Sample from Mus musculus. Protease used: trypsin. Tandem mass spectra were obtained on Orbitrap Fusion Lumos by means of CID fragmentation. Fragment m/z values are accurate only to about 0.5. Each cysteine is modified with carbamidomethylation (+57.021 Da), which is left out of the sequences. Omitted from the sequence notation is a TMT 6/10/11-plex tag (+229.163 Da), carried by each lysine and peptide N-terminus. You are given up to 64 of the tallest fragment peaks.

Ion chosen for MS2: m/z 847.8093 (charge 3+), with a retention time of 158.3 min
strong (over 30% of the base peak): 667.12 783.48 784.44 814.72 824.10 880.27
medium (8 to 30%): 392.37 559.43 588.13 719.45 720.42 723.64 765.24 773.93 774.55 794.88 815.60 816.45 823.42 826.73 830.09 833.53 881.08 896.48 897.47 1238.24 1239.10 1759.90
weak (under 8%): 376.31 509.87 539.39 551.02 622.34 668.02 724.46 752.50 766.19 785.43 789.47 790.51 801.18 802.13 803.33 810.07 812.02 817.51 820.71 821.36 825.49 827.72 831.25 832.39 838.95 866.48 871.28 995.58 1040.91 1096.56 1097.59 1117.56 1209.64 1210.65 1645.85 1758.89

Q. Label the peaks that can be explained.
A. 376.31 y1+ | 392.37 y4++ | 539.39 y2+ | 667.12 b9++ | 723.64 b10++ | 773.93 b11++ | 783.48 y4+ | 784.44 y4+ M+1 | 794.88 y11++ | 814.72 b12-H2O++ | 823.42 b12++ | 880.27 b13++ | 896.48 y5+ | 897.47 y5+ M+1 | 995.58 y6+ | 1096.56 y7+ | 1209.64 y8+ | 1210.65 y8+ M+1 | 1645.85 b12+ | 1758.89 b13+

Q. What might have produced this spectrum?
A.
1) RLQPQTTYDITVLPM(ox)YK [very strong]

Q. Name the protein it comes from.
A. Collagen alpha-1(XII) chain (Col12a1, Q60847), residues 1054 to 1070.

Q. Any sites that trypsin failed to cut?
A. 1, on the C-terminal side of R1.

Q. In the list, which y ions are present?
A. y1, y2, y4, y5, y6, y7, y8 and y11.